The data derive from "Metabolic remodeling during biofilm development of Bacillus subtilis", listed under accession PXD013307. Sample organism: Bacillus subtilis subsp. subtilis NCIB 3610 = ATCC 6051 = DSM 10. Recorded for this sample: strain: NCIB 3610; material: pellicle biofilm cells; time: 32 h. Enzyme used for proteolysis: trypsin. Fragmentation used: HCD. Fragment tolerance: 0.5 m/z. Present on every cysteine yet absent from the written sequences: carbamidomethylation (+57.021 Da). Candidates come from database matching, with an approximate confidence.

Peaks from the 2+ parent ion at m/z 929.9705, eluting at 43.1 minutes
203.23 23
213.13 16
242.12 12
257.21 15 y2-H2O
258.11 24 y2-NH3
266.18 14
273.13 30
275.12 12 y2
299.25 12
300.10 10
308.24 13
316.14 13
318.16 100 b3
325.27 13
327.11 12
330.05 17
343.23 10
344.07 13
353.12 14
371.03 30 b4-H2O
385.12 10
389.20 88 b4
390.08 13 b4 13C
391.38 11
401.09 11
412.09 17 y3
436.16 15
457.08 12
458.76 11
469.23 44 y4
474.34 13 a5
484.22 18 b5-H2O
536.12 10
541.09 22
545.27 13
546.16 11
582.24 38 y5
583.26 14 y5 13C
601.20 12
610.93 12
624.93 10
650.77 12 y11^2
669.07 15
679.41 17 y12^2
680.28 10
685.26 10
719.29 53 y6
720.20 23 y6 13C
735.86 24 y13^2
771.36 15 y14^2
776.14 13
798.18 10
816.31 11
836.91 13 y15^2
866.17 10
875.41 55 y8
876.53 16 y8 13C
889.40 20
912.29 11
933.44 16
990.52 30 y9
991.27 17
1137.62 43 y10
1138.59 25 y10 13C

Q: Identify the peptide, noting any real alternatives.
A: SVMALGYFDGVHLGHQK
ID confidence: 99%
Also possible: n/a

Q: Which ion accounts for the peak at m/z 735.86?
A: For m/z 735.86, the assignment is y13^2: the last 13 residues (LGYFDGVHLGHQK), charge 2+.